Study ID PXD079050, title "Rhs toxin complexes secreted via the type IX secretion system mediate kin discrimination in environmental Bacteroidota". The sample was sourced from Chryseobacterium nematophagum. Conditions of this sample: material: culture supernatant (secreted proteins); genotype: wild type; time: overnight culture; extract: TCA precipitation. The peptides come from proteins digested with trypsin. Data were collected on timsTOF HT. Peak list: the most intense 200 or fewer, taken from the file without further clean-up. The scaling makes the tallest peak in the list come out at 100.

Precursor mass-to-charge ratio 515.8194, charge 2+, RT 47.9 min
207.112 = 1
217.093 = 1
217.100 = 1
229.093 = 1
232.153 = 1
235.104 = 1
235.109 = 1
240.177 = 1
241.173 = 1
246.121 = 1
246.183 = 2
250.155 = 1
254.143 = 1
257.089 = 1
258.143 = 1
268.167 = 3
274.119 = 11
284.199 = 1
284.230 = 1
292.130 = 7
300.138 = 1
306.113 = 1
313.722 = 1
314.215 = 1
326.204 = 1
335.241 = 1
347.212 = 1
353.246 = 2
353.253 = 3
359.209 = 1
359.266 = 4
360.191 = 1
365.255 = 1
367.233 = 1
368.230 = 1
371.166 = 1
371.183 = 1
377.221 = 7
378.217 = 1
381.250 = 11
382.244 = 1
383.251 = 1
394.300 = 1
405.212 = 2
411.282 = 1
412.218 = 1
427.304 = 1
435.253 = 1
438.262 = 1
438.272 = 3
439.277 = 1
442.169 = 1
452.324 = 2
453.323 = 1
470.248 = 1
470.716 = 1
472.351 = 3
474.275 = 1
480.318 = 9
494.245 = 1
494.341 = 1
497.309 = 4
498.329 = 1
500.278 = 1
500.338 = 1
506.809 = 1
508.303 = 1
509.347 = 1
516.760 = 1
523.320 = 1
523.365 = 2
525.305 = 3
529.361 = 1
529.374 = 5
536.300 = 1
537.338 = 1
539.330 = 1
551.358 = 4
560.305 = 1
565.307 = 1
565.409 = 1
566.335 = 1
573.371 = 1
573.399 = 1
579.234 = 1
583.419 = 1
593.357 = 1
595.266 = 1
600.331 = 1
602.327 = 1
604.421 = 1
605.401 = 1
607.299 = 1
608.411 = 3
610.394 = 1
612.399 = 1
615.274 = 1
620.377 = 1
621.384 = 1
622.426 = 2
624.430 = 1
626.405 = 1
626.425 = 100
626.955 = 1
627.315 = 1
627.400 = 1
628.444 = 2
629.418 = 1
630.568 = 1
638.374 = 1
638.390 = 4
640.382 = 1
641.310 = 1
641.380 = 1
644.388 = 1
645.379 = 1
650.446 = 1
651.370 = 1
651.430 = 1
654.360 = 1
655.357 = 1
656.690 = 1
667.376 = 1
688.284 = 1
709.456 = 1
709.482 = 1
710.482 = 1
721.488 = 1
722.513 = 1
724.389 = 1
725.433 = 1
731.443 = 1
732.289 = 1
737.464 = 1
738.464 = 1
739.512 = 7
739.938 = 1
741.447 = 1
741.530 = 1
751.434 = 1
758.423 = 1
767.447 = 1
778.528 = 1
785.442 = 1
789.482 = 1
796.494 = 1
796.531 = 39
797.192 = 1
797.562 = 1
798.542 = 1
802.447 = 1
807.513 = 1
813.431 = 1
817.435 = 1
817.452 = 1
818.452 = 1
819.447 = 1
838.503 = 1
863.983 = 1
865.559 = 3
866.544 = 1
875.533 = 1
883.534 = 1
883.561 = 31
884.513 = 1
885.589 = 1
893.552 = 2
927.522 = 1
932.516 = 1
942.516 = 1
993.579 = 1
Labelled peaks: 246.183 [y2], 359.266 [y3], 472.351 [y4], 529.374 [y5], 626.425 [y6], 739.512 [y7], 796.531 [y8], 883.561 [y9], 235.109 [b2], 292.130 [b3], 405.212 [b4], 865.559 [y9-H2O], 866.544 [y9-NH3], 217.100 [b2-H2O], 274.119 [b3-H2O], 654.360 [b7-H2O], 767.447 [b8-H2O], 207.112 [a2], 377.221 [a4], 506.809 [prec-H2O^2], 258.143 [SGL internal], 268.167 [GLP internal], 284.199 [GLI internal], 381.250 [LPGL internal], 480.318 [PGLIV internal]
Candidate peptides: {"FSGLPGLIVK": "99%"}
PTMs: none; Elemental formula: C50H83N11O12; Share of listed intensity explained: 68%; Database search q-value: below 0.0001; Observed mass: 1029.624 Da